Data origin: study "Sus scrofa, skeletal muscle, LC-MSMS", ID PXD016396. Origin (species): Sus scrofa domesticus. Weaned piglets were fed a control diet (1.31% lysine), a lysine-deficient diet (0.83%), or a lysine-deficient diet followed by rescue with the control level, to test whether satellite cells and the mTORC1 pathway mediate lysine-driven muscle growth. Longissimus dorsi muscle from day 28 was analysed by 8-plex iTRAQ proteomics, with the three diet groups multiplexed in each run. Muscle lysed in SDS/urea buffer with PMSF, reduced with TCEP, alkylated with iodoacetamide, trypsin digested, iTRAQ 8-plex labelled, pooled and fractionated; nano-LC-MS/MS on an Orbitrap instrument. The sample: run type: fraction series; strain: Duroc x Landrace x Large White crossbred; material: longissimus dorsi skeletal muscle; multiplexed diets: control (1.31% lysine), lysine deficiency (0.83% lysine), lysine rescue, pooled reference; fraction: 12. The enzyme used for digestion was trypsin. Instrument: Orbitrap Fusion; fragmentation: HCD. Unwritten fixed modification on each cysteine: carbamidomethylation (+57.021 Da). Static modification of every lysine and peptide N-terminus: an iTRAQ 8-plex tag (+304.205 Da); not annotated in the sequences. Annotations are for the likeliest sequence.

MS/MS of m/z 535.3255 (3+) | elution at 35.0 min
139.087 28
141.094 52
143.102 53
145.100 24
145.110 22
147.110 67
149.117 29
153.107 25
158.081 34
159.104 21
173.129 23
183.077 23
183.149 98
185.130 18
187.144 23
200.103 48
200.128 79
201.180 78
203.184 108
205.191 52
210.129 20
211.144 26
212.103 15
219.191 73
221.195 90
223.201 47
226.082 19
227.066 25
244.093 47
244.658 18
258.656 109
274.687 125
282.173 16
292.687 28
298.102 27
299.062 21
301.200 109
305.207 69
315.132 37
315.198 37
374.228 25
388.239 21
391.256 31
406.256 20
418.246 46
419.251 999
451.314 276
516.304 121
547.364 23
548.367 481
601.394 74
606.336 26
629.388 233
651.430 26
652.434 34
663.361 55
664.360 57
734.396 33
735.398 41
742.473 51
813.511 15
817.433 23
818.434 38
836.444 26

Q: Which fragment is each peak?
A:
m/z 451.31: y1
m/z 548.37: y2
m/z 274.69: y2^2
m/z 419.25: b1
m/z 516.30: b2
m/z 629.39: b3
m/z 742.47: b4
m/z 813.51: b5
m/z 391.26: a1
m/z 601.39: a3
m/z 183.15: PI-CO internal
m/z 200.10: AQ internal
m/z 211.14: PI internal
m/z 244.09: QD internal

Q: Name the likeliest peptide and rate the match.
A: NPIIAQDPK
Estimated confidence: 99%

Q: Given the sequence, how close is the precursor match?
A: That is an error of -0.5 ppm, since the calculated m/z is 535.3258.

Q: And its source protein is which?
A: Titin (A0A480SN35), residues 9344 to 9352 (other genes whose proteins hold it: 18).

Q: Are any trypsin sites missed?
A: None present.